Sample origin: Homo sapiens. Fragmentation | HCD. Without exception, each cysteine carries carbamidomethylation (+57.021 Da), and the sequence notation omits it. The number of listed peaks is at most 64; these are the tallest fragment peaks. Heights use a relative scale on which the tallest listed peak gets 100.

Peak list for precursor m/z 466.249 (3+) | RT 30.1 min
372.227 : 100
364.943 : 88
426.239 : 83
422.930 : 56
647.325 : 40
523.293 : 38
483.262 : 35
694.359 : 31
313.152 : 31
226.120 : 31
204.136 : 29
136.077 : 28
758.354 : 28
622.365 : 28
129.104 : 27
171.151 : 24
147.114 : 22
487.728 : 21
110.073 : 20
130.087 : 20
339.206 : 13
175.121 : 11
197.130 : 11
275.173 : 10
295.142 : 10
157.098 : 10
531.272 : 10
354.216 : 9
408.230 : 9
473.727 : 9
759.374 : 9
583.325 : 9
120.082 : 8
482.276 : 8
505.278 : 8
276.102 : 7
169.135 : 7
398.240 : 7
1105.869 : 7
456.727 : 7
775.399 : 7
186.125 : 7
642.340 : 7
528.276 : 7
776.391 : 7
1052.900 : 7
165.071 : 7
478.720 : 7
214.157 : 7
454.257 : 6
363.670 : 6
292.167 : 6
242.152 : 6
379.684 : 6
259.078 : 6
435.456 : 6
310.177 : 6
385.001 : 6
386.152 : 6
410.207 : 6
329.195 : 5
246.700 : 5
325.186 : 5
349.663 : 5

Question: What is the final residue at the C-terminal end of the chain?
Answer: The residue is lysine (K).

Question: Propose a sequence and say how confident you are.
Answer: SPQLPVQM[+15.9949]QPAGK
Match confidence: 0.99
Not ruled out: none

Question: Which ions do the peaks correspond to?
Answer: 129.104 is y1-H2O, 130.087 is y1-NH3, 147.114 is y1, 157.098 is a2, 169.135 is internal PV-CO, 186.125 is y2-H2O, 197.130 is internal PV, 204.136 is y2, 214.157 is internal QL-CO, 226.120 is internal PQ, 242.152 is internal QL, 275.173 is y3, 276.102 is internal QM[+15.9949], 295.142 is b3-H2O, 313.152 is b3, 339.206 is internal PQL, 354.216 is y4-H2O, 372.227 is y4, 379.684 is y7-NH3^2, 408.230 is b4-H2O, 426.239 is b4, 483.262 is y5-NH3, 505.278 is b5-H2O, 523.293 is b5, 583.325 is y6-CH4SO, 622.365 is b6, 647.325 is y6, 758.354 is y7-NH3

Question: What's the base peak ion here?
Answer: The identity of the m/z 372.227 peak is y4: the last 4 residues (PAGK), charge 1+.

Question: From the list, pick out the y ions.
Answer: y1, y2, y3, y4 and y6.

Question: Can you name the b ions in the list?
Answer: b3, b4, b5 and b6.

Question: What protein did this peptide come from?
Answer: G protein pathway suppressor 2 (GPS2, Q13227), residues 288 to 300.